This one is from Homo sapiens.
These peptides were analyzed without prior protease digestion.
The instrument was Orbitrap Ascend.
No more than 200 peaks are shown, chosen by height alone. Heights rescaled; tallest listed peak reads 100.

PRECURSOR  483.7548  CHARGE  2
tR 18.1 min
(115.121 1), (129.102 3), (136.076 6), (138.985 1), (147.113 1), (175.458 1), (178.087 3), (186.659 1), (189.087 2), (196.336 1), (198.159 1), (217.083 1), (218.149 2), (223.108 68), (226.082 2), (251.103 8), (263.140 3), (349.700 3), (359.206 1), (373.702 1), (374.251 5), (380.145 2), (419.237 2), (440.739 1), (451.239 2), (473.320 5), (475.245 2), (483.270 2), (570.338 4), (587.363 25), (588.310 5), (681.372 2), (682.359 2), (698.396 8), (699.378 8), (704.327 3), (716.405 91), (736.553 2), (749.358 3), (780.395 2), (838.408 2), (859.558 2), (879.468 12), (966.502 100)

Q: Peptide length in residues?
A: Peptide length = 8 residues.

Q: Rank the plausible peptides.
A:
1) SYENVRAK | 99%

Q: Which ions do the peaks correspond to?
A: parent 966.502; y6 716.405; a2 223.108; y5 587.363; y7 879.468; b2 251.103; y6-18 698.396; y6-17 699.378; immonium Y 136.076; y4 473.320; y3 374.251; y5-17 570.338; y6-18(2+) 349.700; y1-18 129.102; b6 749.358; parent-17(2+) 475.245; y2 218.149; b3 380.145; y1 147.113

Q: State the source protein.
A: Ras-related C3 botulinum toxin substrate 2 (RAC2, P15153), residues 89 to 96.

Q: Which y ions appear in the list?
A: y1, y2, y3, y4, y5, y6 and y7.